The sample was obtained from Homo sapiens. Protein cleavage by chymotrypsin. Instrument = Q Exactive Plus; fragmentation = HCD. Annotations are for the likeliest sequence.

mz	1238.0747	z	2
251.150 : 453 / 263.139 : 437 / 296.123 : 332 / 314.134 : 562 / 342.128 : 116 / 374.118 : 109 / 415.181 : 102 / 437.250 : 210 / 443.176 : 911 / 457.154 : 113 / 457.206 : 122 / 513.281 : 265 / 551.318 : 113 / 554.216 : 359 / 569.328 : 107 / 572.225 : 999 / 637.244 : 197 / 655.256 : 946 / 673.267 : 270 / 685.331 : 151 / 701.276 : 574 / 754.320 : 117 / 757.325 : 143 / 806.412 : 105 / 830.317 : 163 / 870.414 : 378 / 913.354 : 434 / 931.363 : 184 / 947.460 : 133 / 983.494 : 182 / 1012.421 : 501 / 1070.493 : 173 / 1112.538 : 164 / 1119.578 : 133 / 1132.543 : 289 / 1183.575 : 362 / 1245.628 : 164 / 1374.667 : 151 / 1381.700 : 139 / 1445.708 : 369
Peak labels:
y2: 263.139
y4: 513.281
y8: 947.460
y10: 1132.543
y11: 1245.628
y12: 1374.667
y13: 1445.708
b4: 457.206
b6: 701.276
b7: 830.317
b8: 931.363
y13-CH4SO: 1381.700
b5-H2O: 554.216
b8-H2O: 913.354
b9-H2O: 1012.421
internal-HL: 251.150
internal-PTD-H2O: 296.123
internal-PTD: 314.134
internal-DEE: 374.118
internal-SVHL: 437.250
internal-PTDE: 443.176
internal-PTDEET: 673.267
Sequence: [-17.0265]-QFPTDEETVAEINATM[+15.9949]SVHLPF
P(correct): 0.99
Close rivals: none
PTMs: cyclisation to pyroglutamate on the N-terminus and oxidation on M16; Elemental formula: C110H163N25O38S; Theoretical neutral mass: 2474.1312 Da; Mass error: +1.5 ppm; Bond coverage: 11 of 21; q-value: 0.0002; Taxon: Homo sapiens